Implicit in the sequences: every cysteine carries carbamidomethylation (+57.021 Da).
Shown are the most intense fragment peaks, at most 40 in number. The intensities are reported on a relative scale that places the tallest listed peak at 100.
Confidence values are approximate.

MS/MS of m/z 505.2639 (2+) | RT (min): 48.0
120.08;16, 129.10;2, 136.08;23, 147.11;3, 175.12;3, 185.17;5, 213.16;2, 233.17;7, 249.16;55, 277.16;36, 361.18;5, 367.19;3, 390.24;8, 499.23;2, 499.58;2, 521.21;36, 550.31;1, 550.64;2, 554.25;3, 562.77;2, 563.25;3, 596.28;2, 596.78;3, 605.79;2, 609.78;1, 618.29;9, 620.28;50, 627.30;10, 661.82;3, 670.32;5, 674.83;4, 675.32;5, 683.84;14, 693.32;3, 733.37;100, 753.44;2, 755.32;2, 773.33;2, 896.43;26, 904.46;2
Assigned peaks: 175.12 [y1 +R]; 361.18 [y3 +GE]; 521.21 [y4 +C]; 620.28 [y5 +V]; 733.37 [y6 +L]; 367.19 [y6 2+]; 896.43 [y7 +Y]; 277.16 [b2 +LY]; 390.24 [b3 +L]; 249.16 [a2]; 185.17 [int LV-CO]; 213.16 [int LV]; 136.08 [imm. Y]
Best hit: LYLVCGER
P(correct): 0.99
Molecular formula: C44H72N12O13S; Precursor mass error: +6.9 ppm; Share of listed intensity explained: 76%; Peptide ends: one end was not made by the enzyme; Order not fixed by the main ion series: G6-E7

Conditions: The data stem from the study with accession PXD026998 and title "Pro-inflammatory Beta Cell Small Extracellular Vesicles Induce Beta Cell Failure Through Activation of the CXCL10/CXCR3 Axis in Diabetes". Species: Mus musculus. The study examines how small extracellular vesicles released by pancreatic beta cells exposed to pro-inflammatory cytokines affect beta-cell function and islet inflammation. Proteomics compared small EVs from cytokine-treated and untreated MIN6 mouse beta cells. Recorded for this sample: strain: MIN6; material: small extracellular vesicles from beta cells. The proteins had been digested by trypsin. The fragmentation method was HCD, and the measurements were made on Orbitrap Fusion Lumos.